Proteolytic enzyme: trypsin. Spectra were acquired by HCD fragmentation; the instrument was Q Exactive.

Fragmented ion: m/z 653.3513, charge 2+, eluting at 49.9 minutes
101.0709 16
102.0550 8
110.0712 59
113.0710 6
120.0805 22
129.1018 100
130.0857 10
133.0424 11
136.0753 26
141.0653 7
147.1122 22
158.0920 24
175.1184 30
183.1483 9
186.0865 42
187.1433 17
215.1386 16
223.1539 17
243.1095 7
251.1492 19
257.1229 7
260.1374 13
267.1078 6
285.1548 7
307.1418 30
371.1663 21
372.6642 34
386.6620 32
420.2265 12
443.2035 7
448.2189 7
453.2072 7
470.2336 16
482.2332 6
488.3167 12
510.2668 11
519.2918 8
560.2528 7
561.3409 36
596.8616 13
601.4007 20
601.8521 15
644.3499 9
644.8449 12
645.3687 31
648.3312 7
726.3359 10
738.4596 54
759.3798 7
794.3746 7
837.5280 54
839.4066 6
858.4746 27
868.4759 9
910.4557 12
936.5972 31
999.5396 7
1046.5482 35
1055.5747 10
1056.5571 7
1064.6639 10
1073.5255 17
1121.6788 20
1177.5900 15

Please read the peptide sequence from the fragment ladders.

In neutral form, the 2+ precursor at m/z 653.3513 has a mass of 1304.688 Da.

y ions in order from the C-terminus, measured from water plus a proton (19.018):
y1 147.1122: +128.0944 = K
y2 307.1418: +160.0296 = C(+57.02)
y3 420.2265: +113.0847 = L/I
y4 519.2918: +99.0653 = V
y5 648.3312: +129.0394 = E
y7 858.4746: +210.1434 = perhaps L/I + P (order unknown)
y9 1046.5482: +188.0736 = perhaps G + M, or S + T (order unknown)
y10 1177.5900: +131.0418 = M
Remainder from the last y ion to MH+: 128.11 = K

Series: b; read from: N-terminus; start: a proton (1.007):
b2 260.1374: +259.1301 = perhaps K + M (order unknown)
b4 448.2189: +188.0815 = perhaps G + M, or S + T (order unknown)
b 999.5396: +551.3207 = an unread stretch
Spacing between the final b ion and MH+ minus water: 288.15 = perhaps C(+57.02) + K (order unknown)

Partial sequence: KM(188.0815 Da)(210.1434 Da)EVLC[+57.0215]K. L stands for leucine or isoleucine, which have the same mass.

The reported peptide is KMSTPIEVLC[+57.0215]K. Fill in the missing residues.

188.0815 = ST (calculated 188.080)
210.1434 = PI (calculated 210.137)
Calculated mass 1304.683 Da; observed 1304.688 Da.

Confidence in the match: 0.99
Annotated peaks:
147.1122 → y1
307.1418 → y2
420.2265 → y3
519.2918 → y4
648.3312 → y5
858.4746 → y7
1046.5482 → y9
1177.5900 → y10
260.1374 → b2
448.2189 → b4
999.5396 → b9
129.1018 → y1-H2O
130.0857 → y1-NH3
102.0550 → immonium E
133.0424 → immonium C(cam)
Probable co-eluting peptide: NAGQVVHLTLVR, 2+, precursor 653.88. Ions: y1 175.1184, b2 186.0865, b3 243.1095, b4 371.1663, b5 470.2336, y4 488.3167, y5 601.4007, y6 738.4596, y7 837.5280, y8 936.5972, y10 1121.6788